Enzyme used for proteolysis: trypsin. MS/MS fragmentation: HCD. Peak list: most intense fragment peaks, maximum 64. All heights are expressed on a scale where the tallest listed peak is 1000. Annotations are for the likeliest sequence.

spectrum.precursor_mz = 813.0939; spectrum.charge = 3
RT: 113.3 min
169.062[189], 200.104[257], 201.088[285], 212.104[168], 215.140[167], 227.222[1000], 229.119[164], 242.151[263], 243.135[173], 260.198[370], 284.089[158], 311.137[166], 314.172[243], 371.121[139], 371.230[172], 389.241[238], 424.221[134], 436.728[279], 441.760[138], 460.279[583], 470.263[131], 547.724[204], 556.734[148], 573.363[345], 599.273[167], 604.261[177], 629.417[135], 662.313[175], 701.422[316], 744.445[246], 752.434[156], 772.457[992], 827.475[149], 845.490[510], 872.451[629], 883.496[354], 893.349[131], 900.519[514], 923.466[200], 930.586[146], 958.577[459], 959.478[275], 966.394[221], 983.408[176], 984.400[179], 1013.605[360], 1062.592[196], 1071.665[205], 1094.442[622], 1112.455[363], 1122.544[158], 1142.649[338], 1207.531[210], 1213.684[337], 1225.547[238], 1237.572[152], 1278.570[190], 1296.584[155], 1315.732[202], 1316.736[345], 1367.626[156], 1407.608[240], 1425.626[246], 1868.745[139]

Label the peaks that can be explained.
- y6, 662.313
- y8, 872.451
- y8++, 436.728
- y9, 959.478
- y10, 1122.544
- y11, 1237.572
- b5, 629.417
- b6, 744.445
- b7, 845.490
- b8, 958.577
- b9, 1071.665
- b11, 1315.732
- b7-H2O, 827.475
- a8, 930.586

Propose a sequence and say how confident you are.
RIVLFDTLLEDYSPLNQSGEK
Conf.: 99%

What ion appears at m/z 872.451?
Ion y8 is the peak at m/z 872.451: the last 8 residues (PLNQSGEK), charge 1+.

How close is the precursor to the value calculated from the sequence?
Calculation gives m/z 813.0918, hence an error of +2.5 ppm.